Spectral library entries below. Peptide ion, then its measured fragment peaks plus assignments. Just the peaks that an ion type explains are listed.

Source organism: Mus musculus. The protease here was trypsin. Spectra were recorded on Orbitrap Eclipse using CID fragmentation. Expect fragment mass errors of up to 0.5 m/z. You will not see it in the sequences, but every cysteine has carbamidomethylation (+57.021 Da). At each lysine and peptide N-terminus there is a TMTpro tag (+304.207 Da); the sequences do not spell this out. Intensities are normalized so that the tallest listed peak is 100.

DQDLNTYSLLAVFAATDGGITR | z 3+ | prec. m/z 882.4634
<peaks>
	[276.22]=11 y2
	[389.12]=6 y3
	[446.20]=8 y4
	[503.31]=23 y5
	[504.28]=7 y5 13C
	[600.23]=7 y6-H2O
	[618.31]=43 y6
	[619.18]=9 y6 13C
	[702.43]=6 y7-NH3
	[719.49]=43 y7
	[720.55]=20 y7 13C
	[734.64]=69 b10²⁺
	[769.94]=100 b11²⁺
	[772.36]=17 y8-H2O
	[773.26]=8 y8-H2O 13C
	[790.39]=44 y8
	[791.39]=23 y8 13C
	[819.43]=77 b12²⁺
	[843.54]=15 y9-H2O
	[861.55]=28 y9
	[892.93]=40 b13²⁺
	[928.43]=39 b14²⁺
	[964.25]=81 b15²⁺
	[992.52]=9 y19²⁺
	[1008.53]=38 y10
	[1014.82]=81 b16²⁺
	[1072.31]=11 b17²⁺
	[1101.04]=23 b18²⁺
	[1128.93]=11 b19²⁺
	[1154.71]=12 b7
	[1176.75]=8 b20-H2O²⁺
	[1186.04]=39 b20²⁺
	[1467.90]=6 b10
	[1538.79]=6 b11
</peaks>
ID confidence: very high, 99%

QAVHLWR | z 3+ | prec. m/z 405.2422
<peaks>
	[306.30]=99 y4²⁺
	[361.34]=23 y2
	[362.40]=7 y2 13C
	[370.83]=74 b4²⁺
	[433.31]=17 b1
	[474.37]=71 y3
	[475.26]=5 y3 13C
	[504.34]=67 b2
	[505.28]=4 b2 13C
	[603.55]=73 b3
	[611.56]=100 y4
	[781.44]=9 y6
</peaks>
ID confidence: very high, 98%

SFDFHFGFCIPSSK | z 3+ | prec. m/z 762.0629
<peaks>
	[451.34]=5 y1
	[469.96]=13 b5²⁺
	[538.38]=4 y2
	[543.30]=8 b6²⁺
	[571.87]=10 b7²⁺ or y7²⁺
	[625.40]=5 y3
	[645.68]=27 b8²⁺
	[654.38]=20 b3
	[655.42]=6 b3 13C
	[673.87]=2 y9²⁺
	[722.52]=100 y4
	[723.54]=27 y4 13C
	[725.35]=27 b9²⁺
	[782.29]=42 b10²⁺
	[801.41]=7 b4
	[802.56]=3 b4 13C
	[815.92]=9 y11²⁺
	[835.60]=7 y5
	[836.58]=3 y5 13C
	[938.54]=10 b5
	[939.47]=6 b5 13C
	[995.62]=6 y6
	[996.52]=3 y6 13C
	[1085.62]=2 b6
	[1199.66]=5 y8
	[1200.63]=4 y8 13C
	[1346.81]=1 y9
</peaks>
ID confidence: very high, 99%

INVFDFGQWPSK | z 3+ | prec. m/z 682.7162
<peaks>
	[318.26]=14 y3²⁺
	[411.38]=10 y4²⁺
	[451.33]=12 y1
	[452.26]=2 y1 13C
	[520.86]=9 b6²⁺
	[538.39]=6 y2
	[549.48]=6 b7²⁺
	[631.37]=3 b3
	[635.55]=87 y3
	[706.54]=100 b9²⁺
	[778.60]=4 b4
	[821.63]=4 y4
	[893.52]=12 b5
	[1097.59]=3 b7
	[1225.74]=23 b8
	[1411.76]=8 b9
</peaks>
ID confidence: very high, 99%

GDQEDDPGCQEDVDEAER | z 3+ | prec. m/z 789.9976
<peaks>
	[304.05]=3 y2
	[375.22]=7 y3
	[477.36]=2 b2
	[504.35]=4 y4
	[546.00]=4 y9²⁺
	[605.30]=2 b3
	[619.25]=24 y5
	[620.13]=5 y5 13C
	[625.82]=7 y10²⁺
	[630.88]=2 b9-H2O²⁺
	[639.77]=4 b9²⁺
	[693.97]=14 y12-H2O²⁺
	[702.98]=100 y12²⁺
	[718.36]=5 y6
	[734.40]=5 b4
	[759.32]=3 b11-H2O²⁺
	[760.43]=14 y13²⁺
	[768.42]=25 b11²⁺
	[825.85]=11 b12²⁺
	[833.35]=20 y7
	[834.34]=2 y7 13C
	[849.49]=11 b5
	[866.39]=5 b13-H2O²⁺
	[875.42]=25 b13²⁺
	[932.91]=4 b14²⁺
	[962.41]=15 y8
	[963.37]=5 y8 13C
	[964.45]=90 b6
	[965.42]=8 b6 13C
	[988.36]=3 b15-H2O²⁺
	[997.32]=10 b15²⁺
	[1032.97]=7 b16²⁺
	[1090.44]=11 y9
	[1097.40]=11 b17²⁺
	[1118.52]=7 b8
	[1250.53]=3 y10
	[1278.47]=11 b9
	[1404.55]=2 y12
	[1405.67]=2 y12 13C
</peaks>
ID confidence: very high, 99%

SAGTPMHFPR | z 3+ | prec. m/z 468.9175
<peaks>
	[272.26]=8 y2
	[278.70]=24 y4²⁺
	[350.79]=20 b5-H2O²⁺
	[359.89]=15 b5²⁺
	[392.30]=6 b1
	[392.97]=83 y6²⁺
	[419.31]=25 y3
	[463.07]=100 precursor-H2O³⁺
	[484.86]=13 b7-H2O²⁺
	[494.00]=12 b7²⁺
	[520.36]=17 b3
	[556.46]=35 y4
	[567.34]=12 b8²⁺
	[616.27]=9 b9²⁺
	[621.33]=59 b4
	[687.40]=11 y5
	[831.50]=6 b6-H2O
	[849.49]=9 b6
</peaks>
ID confidence: very high, 99%